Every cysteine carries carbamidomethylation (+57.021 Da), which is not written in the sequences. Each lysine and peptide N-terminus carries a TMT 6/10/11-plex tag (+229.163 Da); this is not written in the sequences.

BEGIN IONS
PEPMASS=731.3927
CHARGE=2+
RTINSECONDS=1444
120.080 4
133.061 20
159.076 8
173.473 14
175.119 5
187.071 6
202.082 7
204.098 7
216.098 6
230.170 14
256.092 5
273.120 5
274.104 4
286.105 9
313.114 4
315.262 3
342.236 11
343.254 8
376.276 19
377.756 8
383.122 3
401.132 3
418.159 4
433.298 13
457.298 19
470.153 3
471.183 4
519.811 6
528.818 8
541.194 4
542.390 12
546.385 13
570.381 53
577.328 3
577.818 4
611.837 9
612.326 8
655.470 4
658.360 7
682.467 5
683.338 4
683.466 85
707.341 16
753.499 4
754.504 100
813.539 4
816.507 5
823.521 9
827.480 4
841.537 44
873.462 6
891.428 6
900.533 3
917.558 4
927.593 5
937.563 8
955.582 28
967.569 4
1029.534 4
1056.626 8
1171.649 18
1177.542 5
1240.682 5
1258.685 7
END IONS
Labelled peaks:
y1: 133.061
int AS: 159.076
y2-NH3: 187.071
int SN: 202.082
y2: 204.098
int NT: 216.098
tag ion: 230.170
y3-H2O: 273.120
y3-NH3: 274.104
a1: 315.262
b1: 343.254
int SNTD: 418.159
b2: 457.298
a3: 542.390
b3: 570.381
a4: 655.470
b4: 683.466
b5: 754.504
a6: 813.539
b6-H2O: 823.521
b6: 841.537
b7-H2O: 937.563
b7: 955.582
b8: 1056.626
b9: 1171.649
b10-H2O: 1240.682
b10: 1258.685
Call: INILASNTDSAN (0.99)
Modified residues: only the fixed ones
Calculated mass: 1460.7674 Da
Bonds covered: 11 of 11
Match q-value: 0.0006
Precursor neutral mass: 1460.771 Da
Termini: one end was not made by the enzyme

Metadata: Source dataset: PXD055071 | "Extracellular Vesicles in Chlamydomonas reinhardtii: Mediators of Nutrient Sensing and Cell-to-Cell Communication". Sample: Chlamydomonas reinhardtii. The sample: material: extracellular vesicles from culture medium. Digestion of the proteins employed trypsin. Which instrument and fragmentation? Orbitrap Fusion and HCD.